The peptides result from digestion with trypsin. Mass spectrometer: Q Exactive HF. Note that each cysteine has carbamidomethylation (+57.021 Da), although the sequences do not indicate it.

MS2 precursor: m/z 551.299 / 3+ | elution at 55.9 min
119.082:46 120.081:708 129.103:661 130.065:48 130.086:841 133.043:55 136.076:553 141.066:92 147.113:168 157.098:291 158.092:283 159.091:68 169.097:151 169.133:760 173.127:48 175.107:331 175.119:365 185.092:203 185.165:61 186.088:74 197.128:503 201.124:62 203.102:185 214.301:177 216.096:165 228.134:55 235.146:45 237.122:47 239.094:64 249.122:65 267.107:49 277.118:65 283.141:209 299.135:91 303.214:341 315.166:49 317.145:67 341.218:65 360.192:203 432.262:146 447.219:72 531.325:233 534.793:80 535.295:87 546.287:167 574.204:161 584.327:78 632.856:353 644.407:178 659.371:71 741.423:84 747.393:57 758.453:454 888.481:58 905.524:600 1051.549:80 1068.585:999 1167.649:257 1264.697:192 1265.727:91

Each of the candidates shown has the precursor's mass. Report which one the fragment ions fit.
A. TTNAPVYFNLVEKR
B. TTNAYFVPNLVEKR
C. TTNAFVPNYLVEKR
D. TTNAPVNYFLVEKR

A, which is TTNAPVYFNLVEKR. The counts of b and y ions that match are 15 for A, 10 for B, 9 for C and 13 for D.

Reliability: very high, 99%
Peak assignments: 1068.585 [y8], 169.133 [internal PV-CO], 120.081 [immonium F], 905.524 [y7], 136.076 [immonium Y], 197.128 [internal PV], 758.453 [y6], 175.119 [y1], 632.856 [y10++], 303.214 [y2], 175.107 [a2], 158.092 [y1-NH3], 1167.649 [y9], 531.325 [y4], 283.141 [internal NAP], 360.192 [internal PVY], 185.092 [b2-H2O], 1264.697 [y10], 203.102 [b2], 644.407 [y5], 216.096 [internal TN], 169.097 [internal AP], 432.262 [y3], 299.135 [b3-H2O], 535.295 [y8++ isotope], 741.423 [y6-NH3], 1051.549 [y8-NH3], 534.793 [y8++], 584.327 [y9++], 186.088 [internal NA], 659.371 [y11-H2O++], 317.145 [b3], 888.481 [y7-NH3], 228.134 [internal NL]